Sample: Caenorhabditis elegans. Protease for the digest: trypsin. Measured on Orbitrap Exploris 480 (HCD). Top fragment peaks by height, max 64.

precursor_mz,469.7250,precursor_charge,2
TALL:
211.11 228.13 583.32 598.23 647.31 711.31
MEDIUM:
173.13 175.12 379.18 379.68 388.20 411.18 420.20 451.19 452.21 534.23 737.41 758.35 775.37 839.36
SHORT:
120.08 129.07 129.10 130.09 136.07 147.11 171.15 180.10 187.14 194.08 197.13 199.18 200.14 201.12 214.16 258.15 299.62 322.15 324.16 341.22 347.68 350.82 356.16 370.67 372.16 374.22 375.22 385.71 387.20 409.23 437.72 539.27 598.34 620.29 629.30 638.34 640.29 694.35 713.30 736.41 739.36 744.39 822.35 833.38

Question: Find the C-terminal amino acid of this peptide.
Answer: R = arginine.

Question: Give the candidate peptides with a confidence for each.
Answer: VQLM[Oxidation]EM[Oxidation]R
Confidence: 0.99

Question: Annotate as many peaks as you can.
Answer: 175.12 (y1), 200.14 (a2), 211.11 (b2-17), 228.13 (b2), 258.15 (y2-64), 299.62 (y4^2), 322.15 (y2), 324.16 (y5-64^2), 341.22 (b3), 356.16 (y5^2), 387.20 (y3-64), 411.18 (y6-18^2), 451.19 (y3), 534.23 (y4-64), 598.23 (y4), 647.31 (y5-64), 711.31 (y5), 775.37 (y6-64), 822.35 (y6-17), 839.36 (y6)

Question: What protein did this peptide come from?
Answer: FACT complex subunit SSRP1-A (hmg-4, P41848), residues 157 to 163 (not unique: other genes encoding it, 1).

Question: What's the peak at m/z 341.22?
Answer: The peak at m/z 341.22 is assigned to b3, which represents the first 3 residues (VQL), charge 1+.